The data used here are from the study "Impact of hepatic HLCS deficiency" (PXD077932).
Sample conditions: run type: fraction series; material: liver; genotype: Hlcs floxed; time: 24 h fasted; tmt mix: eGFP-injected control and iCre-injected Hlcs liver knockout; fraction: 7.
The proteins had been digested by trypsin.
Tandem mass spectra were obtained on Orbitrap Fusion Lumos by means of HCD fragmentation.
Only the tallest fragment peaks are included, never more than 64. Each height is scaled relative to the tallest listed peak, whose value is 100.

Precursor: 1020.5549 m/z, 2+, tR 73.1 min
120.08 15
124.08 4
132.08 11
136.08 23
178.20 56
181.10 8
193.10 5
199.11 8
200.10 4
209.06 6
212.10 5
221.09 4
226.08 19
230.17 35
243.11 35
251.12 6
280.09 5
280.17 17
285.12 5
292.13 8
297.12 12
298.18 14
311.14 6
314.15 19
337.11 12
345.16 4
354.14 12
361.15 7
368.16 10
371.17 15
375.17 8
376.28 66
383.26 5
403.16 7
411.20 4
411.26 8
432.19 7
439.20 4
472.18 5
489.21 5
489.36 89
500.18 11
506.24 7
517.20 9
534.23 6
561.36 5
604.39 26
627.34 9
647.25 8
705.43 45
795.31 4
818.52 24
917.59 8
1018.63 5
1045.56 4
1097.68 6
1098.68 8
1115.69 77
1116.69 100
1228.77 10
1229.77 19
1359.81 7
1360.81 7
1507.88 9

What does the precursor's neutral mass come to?
Neutral mass: 2039.095 Da; formula: (m/z − 1.00728) × 2.

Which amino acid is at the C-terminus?
Lysine (K)

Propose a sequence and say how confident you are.
1) NQAGYFMLPTVITDIK(+229.16) (99%)

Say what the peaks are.
120.08	immonium F
136.08	immonium Y
181.10	internal-PT-H2O
193.10	internal-GY-CO
199.11	internal-PT
200.10	internal-QA
221.09	internal-GY
226.08	b2-NH3
230.17	whole tag
243.11	b2
280.17	internal-PTV-H2O
292.13	internal-AGY
297.12	b3-NH3
298.18	internal-PTV
311.14	internal-YF
314.15	b3
354.14	b4-NH3
368.16	internal-GYF
371.17	b4
376.28	y1
411.26	internal-LPTV
439.20	internal-AGYF
489.36	y2
506.24	a5
517.20	b5-NH3
534.23	b5
604.39	y3
627.34	internal-PTVITD
705.43	y4
795.31	b7-NH3
818.52	y5
917.59	y6
1018.63	y7
1097.68	y8-H2O
1115.69	y8
1116.69	y8 13C
1228.77	y9
1359.81	y10
1360.81	y10 13C

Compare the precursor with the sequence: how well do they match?
m/z calculated: 1020.5555. Resulting error: -0.6 ppm.

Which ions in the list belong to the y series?
y1, y2, y3, y4, y5, y6, y7, y8, y9 and y10.

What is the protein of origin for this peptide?
2-aminomuconic semialdehyde dehydrogenase (Aldh8a1, Q8BH00), residues 367 to 382.

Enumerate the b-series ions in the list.
b2, b3, b4 and b5.